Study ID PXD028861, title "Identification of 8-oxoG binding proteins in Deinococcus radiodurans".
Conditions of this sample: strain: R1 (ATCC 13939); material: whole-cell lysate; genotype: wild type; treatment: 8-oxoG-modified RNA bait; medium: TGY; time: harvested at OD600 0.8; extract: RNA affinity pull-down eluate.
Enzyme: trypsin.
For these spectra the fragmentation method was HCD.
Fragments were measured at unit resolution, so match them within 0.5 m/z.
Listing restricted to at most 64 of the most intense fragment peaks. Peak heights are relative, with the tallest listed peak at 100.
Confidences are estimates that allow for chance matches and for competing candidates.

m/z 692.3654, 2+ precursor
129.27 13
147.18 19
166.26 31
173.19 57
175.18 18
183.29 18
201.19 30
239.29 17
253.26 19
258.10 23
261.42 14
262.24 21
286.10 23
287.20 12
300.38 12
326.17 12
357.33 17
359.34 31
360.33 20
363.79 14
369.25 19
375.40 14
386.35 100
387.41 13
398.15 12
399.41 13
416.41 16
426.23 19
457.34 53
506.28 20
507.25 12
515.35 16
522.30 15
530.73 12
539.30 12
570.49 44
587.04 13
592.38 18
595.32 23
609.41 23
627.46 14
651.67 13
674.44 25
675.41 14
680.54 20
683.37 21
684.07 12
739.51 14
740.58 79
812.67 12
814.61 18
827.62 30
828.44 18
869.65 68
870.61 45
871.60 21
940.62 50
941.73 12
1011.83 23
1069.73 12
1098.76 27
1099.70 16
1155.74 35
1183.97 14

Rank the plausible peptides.
1) DGLSAAEGLLAPGGR, 99%

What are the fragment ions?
{"y4": 386.35, "y8": 740.58, "y9": 869.65, "b2": 173.19, "y5": 457.34, "y10": 940.62, "y9 iso1": 870.61, "y6": 570.49, "y12": 1098.76, "y11": 1011.83, "b5-H2O": 426.23, "b9": 814.61, "y1": 175.18, "y12 iso1": 1099.70, "b6": 515.35, "a5": 416.41, "y4 iso1": 387.41, "y10 iso1": 941.73}

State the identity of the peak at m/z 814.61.
The peak at m/z 814.61 is b9: the first 9 residues (DGLSAAEGL), charge 1+.

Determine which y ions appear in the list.
y1, y4, y5, y6, y8, y9, y10, y11 and y12.